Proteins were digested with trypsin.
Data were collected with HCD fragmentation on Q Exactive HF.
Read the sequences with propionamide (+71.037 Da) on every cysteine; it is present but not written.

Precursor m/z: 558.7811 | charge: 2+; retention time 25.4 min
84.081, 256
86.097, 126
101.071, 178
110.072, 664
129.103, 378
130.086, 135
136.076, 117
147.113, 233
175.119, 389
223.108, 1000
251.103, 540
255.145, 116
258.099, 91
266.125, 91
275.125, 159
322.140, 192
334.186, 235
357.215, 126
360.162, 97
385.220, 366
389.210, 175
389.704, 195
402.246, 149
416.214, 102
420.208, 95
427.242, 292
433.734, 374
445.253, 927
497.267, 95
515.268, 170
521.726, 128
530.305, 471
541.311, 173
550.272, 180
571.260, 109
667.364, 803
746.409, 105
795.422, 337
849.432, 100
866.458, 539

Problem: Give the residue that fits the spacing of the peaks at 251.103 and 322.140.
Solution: Peak-to-peak difference 71.037; matches alanine (A), residue mass 71.037.

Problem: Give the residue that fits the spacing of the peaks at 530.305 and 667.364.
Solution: Gap: 137.059 | Match: histidine (H) | Residue mass: 137.059

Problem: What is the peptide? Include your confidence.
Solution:
* SYAQHQQVR (confidence 0.99)

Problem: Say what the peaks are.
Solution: 175.119 y1 | 402.246 y3 | 530.305 y4 | 667.364 y5 | 334.186 y5^2+ | 795.422 y6 | 866.458 y7 | 433.734 y7^2+ | 515.268 y8^2+ | 251.103 b2 | 322.140 b3 | 385.220 y3-NH3 | 389.704 y6-NH3^2+ | 849.432 y7-NH3 | 223.108 a2 | 550.272 parent-NH3^2+ | 266.125 QH internal | 101.071 immonium Q | 110.072 immonium H | 136.076 immonium Y

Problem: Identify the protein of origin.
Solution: Small ribosomal subunit protein eS1 (RPS3A, P61247), residues 154 to 162.

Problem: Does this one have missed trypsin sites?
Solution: It has none.

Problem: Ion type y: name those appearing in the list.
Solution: y1, y3, y4, y5, y6, y7 and y8.

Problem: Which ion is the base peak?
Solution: The signal at m/z 223.108 is annotated a2: the first 2 residues (SY), charge 1+, minus CO.